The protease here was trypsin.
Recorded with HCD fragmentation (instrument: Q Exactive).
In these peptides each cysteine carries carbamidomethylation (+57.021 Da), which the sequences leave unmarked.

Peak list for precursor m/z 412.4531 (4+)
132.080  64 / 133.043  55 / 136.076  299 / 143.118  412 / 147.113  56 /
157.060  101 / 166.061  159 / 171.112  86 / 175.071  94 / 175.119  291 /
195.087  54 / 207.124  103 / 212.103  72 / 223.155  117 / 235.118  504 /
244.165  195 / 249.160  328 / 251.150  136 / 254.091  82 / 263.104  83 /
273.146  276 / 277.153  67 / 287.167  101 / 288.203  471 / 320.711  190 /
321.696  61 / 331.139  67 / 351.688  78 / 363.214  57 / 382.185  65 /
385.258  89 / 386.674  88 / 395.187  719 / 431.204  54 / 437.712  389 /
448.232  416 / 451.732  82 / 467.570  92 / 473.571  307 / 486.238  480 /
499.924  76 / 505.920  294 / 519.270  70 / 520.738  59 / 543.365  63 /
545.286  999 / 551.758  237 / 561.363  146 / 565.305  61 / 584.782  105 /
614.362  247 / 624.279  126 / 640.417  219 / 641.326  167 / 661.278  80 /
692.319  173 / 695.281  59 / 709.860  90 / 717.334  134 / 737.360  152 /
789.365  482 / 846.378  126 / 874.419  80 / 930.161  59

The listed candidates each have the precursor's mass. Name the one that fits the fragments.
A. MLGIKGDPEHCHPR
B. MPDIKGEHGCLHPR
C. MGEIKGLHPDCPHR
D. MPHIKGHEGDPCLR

Choose D, MPHIKGHEGDPCLR. Counting the matched b and y ions gives 2 for A, 4 for B, 3 for C and 13 for D.

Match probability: 0.99
Fragment ions: 545.286 is y4, 288.203 is y2, 448.232 is y3, 473.571 is y12^3, 505.920 is y13^3, 175.119 is y1, 273.146 is y4^2, 551.758 is b10^2, 641.326 is y11^2, 717.334 is y6, 846.378 is y7, 584.782 is y10^2, 520.738 is y9^2, 133.043 is Imm-C(cam), 431.204 is y3-NH3